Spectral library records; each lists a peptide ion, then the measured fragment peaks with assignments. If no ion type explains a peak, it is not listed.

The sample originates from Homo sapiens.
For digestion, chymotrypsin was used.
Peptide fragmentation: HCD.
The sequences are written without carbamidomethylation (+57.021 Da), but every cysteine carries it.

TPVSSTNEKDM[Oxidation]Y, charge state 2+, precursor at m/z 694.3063
BEGIN PEAKS
(136.0756 8%) [Y immonium]
(159.1128 5%) [internal VS-CO]
(169.1334 32%) [internal PV-CO]
(171.1127 47%) [a2]
(182.0809 8%) [y1]
(187.1077 7%) [internal VS]
(197.1282 18%) [internal PV]
(199.1076 62%) [b2]
(244.0929 5%) [internal NE]
(263.0699 6%) [internal DM[Oxidation]]
(265.1187 5%) [y2-CH4SO]
(270.1810 5%) [a3]
(280.1656 12%) [b3-H2O]
(284.1603 13%) [internal PVS]
(298.1761 37%) [b3]
(329.1164 10%) [y2]
(345.1415 4%) [internal TNE]
(367.1976 8%) [b4-H2O]
(385.2081 17%) [b4]
(432.1733 6%) [internal STNE]
(444.1444 6%) [y3]
(454.2299 8%) [b5-H2O]
(472.2420 4%) [b5]
(508.2401 6%) [y4-CH4SO]
(530.2505 8%) [b10^2]
(572.2376 18%) [y4]
(603.7697 8%) [b11^2]
(611.7832 10%) [y11-CH4SO^2]
(634.7786 4%) [y11-H2O^2]
(643.7820 29%) [y11^2]
(662.3074 13%) [p-CH4SO^2]
(683.2736 5%) [y5-H2O]
(685.3011 5%) [p-H2O^2]
(701.2806 11%) [y5]
(751.3253 4%) [y6-CH4SO]
(815.3238 17%) [y6]
(816.3773 6%) [b8]
(852.3740 6%) [y7-CH4SO]
(916.3718 18%) [y7]
(939.4044 12%) [y8-CH4SO]
(985.3945 4%) [y8-H2O]
(1003.4040 30%) [y8]
(1026.4364 31%) [y9-CH4SO]
(1041.4827 5%) [b10-H2O]
(1059.4965 5%) [b10]
(1072.4218 10%) [y9-H2O]
(1090.4354 100%) [y9]
(1125.5050 14%) [y10-CH4SO]
(1189.5040 34%) [y10]
END PEAKS
Conf.: 0.99